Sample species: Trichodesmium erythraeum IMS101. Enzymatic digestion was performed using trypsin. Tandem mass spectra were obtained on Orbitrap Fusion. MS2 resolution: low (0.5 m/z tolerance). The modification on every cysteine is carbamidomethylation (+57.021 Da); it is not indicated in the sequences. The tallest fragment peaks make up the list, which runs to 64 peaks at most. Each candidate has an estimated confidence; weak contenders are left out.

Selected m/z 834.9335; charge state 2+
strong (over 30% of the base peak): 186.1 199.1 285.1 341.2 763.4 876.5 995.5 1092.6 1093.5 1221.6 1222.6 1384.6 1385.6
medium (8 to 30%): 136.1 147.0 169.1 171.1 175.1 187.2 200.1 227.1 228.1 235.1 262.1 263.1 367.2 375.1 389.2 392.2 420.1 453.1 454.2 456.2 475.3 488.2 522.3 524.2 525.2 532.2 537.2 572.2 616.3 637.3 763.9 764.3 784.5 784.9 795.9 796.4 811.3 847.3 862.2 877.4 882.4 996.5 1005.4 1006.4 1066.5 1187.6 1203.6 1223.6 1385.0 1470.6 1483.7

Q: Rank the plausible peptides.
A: GQVYESEIFQLISR
Conf.: near certain, 99%

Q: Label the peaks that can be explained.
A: 175.1: y1, 262.1: y2, 375.1: y3, 488.2: y4, 616.3: y5, 763.4: y6, 876.5: y7, 1005.4: y8, 1092.6: y9, 1221.6: y10, 1384.6: y11, 1483.7: y12, 186.1: b2, 285.1: b3, 169.1: b2-NH3, 420.1: a4, 136.1: Imm-Y, 877.4: y7 iso1, 1006.4: y8 iso1, 1093.5: y9 iso1, 1222.6: y10 iso1